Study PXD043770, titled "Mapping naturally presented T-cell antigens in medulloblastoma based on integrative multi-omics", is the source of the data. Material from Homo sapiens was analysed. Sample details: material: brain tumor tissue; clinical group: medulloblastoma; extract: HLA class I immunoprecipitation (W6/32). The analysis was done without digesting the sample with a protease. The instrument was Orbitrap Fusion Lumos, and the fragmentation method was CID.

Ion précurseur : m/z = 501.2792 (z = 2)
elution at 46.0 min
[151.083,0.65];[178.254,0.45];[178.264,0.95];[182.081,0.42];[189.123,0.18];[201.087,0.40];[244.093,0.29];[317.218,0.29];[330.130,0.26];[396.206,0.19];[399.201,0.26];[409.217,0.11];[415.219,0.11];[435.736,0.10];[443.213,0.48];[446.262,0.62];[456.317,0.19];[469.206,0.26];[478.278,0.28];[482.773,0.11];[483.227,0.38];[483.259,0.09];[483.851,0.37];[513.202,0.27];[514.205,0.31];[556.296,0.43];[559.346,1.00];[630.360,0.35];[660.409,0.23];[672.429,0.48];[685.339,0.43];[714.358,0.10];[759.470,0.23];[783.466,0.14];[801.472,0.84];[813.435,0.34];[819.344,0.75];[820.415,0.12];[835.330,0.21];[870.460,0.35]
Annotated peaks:
| m/z | ion |
|---|---|
| 189.123 | y2 |
| 201.087 | b2 |
| 317.218 | y3 |
| 330.130 | b3 |
| 415.219 | a4 |
| 435.736 | b8++ |
| 443.213 | b4 |
| 446.262 | y4 |
| 556.296 | b5 |
| 559.346 | y5 |
| 672.429 | y6 |
| 685.339 | b6 |
| 783.466 | y7-H2O |
| 801.472 | y7 |
| 813.435 | b7 |
| 870.460 | b8 |
Proposed sequence: AEEILEKGL, probability 99%
Modifications: none
Elemental formula: C44H76N10O16
Calculated monoisotopic mass: 1000.5441 Da
Precursor mass error: -0.2 ppm
Share of listed intensity explained: 46%
Bonds covered: 7 of 8
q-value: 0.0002
Organism: Homo sapiens
Measured neutral mass: 1000.544 Da